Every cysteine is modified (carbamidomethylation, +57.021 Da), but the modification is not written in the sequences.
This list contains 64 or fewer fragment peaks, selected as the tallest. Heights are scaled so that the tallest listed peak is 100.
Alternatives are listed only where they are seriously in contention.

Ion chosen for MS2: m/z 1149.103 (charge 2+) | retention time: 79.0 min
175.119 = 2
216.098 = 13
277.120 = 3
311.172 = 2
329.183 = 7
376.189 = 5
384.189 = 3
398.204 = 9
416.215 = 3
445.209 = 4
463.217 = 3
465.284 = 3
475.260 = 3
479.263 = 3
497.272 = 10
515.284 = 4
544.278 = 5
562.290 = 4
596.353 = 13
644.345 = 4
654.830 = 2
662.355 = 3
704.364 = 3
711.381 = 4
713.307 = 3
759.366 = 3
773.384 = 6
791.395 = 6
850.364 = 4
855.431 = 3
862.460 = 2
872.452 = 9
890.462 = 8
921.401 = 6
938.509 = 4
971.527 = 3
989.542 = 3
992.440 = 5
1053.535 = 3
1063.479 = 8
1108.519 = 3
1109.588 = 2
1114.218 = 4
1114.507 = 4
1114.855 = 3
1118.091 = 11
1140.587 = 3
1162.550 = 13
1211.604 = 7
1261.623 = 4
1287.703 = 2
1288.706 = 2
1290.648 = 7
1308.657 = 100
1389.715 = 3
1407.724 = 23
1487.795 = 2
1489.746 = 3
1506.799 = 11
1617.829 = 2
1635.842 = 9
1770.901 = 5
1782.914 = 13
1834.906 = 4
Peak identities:
596.35,y6
711.38,y7
938.51,y9
1053.54,y10
1211.60,y12
1308.66,y13
654.83,y13 2+
1407.72,y14
704.36,y14 2+
1506.80,y15
1635.84,y16
1782.91,y17
216.10,b2
329.18,b3
416.22,b4
515.28,b5
662.36,b6
791.40,b7
890.46,b8
989.54,b9
1290.65,y13-H2O
1389.72,y14-H2O
1617.83,y16-H2O
311.17,b3-H2O
398.20,b4-H2O
497.27,b5-H2O
644.35,b6-H2O
773.38,b7-H2O
872.45,b8-H2O
971.53,b9-H2O
1140.59,prec-NH3 2+
277.12,internal FE
376.19,internal VFE
463.22,internal SVFE
475.26,internal VFEV
Proposed peptides: {"SQLSVFEVVPGTDQVDHAAAVK": "firm, 99%"}
Modifications: none
Calculated monoisotopic mass: 2296.1699 Da
Intensity explained: 72%

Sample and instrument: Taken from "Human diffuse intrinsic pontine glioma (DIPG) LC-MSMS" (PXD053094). Sample source (organism): Homo sapiens. Sample conditions: material: anti-Flag immunoprecipitate from whole-cell lysate; extract: Flag affinity pull-down, SDS-PAGE gel bands. Proteins were subjected to digestion with trypsin. Mass spectrometer Q Exactive HF, fragmentation HCD.